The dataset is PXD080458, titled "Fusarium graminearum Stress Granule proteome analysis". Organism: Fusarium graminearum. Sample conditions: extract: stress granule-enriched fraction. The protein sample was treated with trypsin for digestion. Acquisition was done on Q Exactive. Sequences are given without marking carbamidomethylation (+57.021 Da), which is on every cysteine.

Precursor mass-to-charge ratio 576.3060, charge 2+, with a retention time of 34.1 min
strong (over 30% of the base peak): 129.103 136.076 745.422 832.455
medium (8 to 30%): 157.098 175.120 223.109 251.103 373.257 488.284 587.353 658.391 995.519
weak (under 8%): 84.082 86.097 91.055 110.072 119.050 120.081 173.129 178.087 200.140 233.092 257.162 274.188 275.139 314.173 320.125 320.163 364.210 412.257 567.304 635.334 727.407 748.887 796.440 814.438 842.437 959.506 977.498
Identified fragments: 129.10 is a2+, 136.08 is imm. Y, 157.10 is b2+, 175.12 is y1+, 223.11 is YS-CO internal, 233.09 is YS-H2O internal, 251.10 is YS internal, 257.16 is y2-NH3+, 274.19 is y2+, 314.17 is VDV internal, 320.16 is b3+, 364.21 is y7-H2O++, 373.26 is y3+, 488.28 is y4+, 567.30 is precursor-H2O++, 587.35 is y5+, 658.39 is y6+, 727.41 is y7-H2O+, 745.42 is y7+, 814.44 is y8-H2O+, 832.46 is y8+, 977.50 is b10+, 995.52 is y9+
Putative peptide: GVYSSAVDVVR (99%)
Mods: none
Monoisotopic mass: 1150.5982 Da
Precursor mass error: -0.7 ppm
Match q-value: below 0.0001
Protein's organism: Gibberella zeae
Measured neutral mass: 1150.597 Da